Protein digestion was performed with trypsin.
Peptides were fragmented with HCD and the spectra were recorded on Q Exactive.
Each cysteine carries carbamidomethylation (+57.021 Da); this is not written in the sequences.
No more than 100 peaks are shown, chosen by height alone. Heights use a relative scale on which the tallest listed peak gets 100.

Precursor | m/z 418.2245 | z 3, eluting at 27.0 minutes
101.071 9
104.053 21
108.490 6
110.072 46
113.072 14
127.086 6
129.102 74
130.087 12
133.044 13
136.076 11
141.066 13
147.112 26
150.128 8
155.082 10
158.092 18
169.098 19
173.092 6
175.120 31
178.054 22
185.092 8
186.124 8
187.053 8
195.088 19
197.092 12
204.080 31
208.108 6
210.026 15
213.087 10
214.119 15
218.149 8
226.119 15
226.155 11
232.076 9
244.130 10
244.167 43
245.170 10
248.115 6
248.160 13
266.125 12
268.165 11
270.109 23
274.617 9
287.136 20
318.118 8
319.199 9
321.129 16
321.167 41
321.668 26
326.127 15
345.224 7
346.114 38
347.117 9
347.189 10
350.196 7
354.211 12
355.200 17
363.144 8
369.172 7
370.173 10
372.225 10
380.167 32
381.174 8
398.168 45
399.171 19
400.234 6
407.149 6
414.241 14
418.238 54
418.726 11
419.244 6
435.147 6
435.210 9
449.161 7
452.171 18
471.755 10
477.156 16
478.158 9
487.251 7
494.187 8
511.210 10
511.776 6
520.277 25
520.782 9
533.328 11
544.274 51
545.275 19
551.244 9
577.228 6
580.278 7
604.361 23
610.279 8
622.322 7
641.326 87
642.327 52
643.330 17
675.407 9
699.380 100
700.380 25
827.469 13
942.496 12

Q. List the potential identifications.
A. VNPDKPQEAVR
Probability correct: 99%
Other contenders: none in contention

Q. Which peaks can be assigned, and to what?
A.
y1: 175.120
y3: 345.224
y6: 699.380
y6++: 350.196
y7: 827.469
y7++: 414.241
y8: 942.496
y8++: 471.755
y9++: 520.277
y9+++: 347.189
b2: 214.119
y1-NH3: 158.092
y9-NH3++: 511.776
b2-NH3: 197.092
a2: 186.124
immonium Q: 101.071
y9++ M+1: 520.782
y6 M+1: 700.380
Looks chimeric with: NAGHMVPGDQPK (3+, m/z 417.54): y1 147.112, y2 244.167, y3 372.225, b4 380.167, y4 487.251, b5 511.210, y5 544.274, b6 610.279, y6 641.326